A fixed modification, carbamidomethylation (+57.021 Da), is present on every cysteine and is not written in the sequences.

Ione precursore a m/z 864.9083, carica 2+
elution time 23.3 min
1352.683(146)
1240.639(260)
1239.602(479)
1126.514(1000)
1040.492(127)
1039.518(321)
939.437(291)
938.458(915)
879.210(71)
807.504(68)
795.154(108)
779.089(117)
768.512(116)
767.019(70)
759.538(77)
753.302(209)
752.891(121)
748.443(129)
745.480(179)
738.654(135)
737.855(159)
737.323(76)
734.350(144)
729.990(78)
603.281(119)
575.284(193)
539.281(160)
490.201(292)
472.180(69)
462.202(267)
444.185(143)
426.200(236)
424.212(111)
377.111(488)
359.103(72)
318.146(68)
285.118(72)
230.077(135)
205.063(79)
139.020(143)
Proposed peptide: GDGM[+15.9949]IISTPTGSTAYNK
Confidence in the match: 90%
Monoisotopic mass: 1727.8036 Da
Error: -0.9 ppm
Explained intensity: 51%
Source protein: NAD kinase 2 (nadK2, O34934)
Order not fixed by the main ion series: G1-G3, P9-A14, Y15-K17
Assignments:
230.08: b3
318.15: int(GM[+15.9949]I)
359.10: b4-H2O
377.11: b4
424.21: y3
426.20: b5-CH4SO
462.20: a5
472.18: b5-H2O
490.20: b5
539.28: b6-CH4SO
575.28: a6
603.28: b6
938.46: y9
1039.52: y10
1239.60: y12
1352.68: y13

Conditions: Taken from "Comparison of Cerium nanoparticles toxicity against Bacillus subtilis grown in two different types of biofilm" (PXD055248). Organism of origin: Bacillus subtilis. Experimental condition: strain: NCIB3610. Protease for the digest: trypsin. The measurements were made on Q Exactive.